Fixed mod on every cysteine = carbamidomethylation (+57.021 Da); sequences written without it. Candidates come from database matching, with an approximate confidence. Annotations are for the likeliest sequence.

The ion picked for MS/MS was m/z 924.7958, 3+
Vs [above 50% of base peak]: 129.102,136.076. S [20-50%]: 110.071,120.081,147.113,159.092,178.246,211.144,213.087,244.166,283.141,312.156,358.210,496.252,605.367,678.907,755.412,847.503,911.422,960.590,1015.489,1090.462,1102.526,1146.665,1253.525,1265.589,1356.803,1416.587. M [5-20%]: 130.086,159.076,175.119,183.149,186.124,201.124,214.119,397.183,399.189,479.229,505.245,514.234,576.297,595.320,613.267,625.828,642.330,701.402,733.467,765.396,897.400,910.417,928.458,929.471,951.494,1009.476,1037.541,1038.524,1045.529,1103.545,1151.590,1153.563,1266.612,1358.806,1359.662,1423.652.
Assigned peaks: 120.081 -> imm F; 129.102 -> y1-H2O; 130.086 -> y1-NH3; 136.076 -> imm Y; 147.113 -> y1; 244.166 -> y2; 283.141 -> internal PGQ; 312.156 -> internal PDV; 358.210 -> y3; 397.183 -> internal PGQN; 496.252 -> internal PGQNV; 505.245 -> y4; 514.234 -> internal PDVMA; 576.297 -> b11++; 595.320 -> internal PGQNVV; 625.828 -> b12++; 701.402 -> y6-CH4SO; 755.412 -> b7; 765.396 -> y6; 911.422 -> y7-NH3; 928.458 -> y7; 951.494 -> y8-CH4SO; 1009.476 -> y18++; 1015.489 -> y8; 1037.541 -> b10; 1038.524 -> y9-CH4SO; 1102.526 -> y9; 1151.590 -> b11; 1265.589 -> y10; 1359.662 -> y12-CH4SO; 1423.652 -> y12
Best match: IKPDVMAPGQNVVSAYSSYFIM(+15.99)NPK (secure)
Modifications: oxidation on M22 | Molecular formula: C125H194N30O37S2 | Mass error: -0.2 ppm | Intensity explained: 54% | Backbone bonds with an ion: 14 of 24 | Protein: Peptidase (CTM62_08575, A0A2D3L861) | Residues: 535-559 | Protein's organism: Prevotella intermedia

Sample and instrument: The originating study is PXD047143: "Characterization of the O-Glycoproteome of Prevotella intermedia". Sample species: Prevotella intermedia ATCC 25611 = DSM 20706. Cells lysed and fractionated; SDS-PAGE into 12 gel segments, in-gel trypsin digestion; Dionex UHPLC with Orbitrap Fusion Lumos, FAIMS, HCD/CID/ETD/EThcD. Conditions of this sample: strain: ATCC 25611. Cleavage enzyme: trypsin. Measurements were performed with Orbitrap Fusion Lumos as the instrument.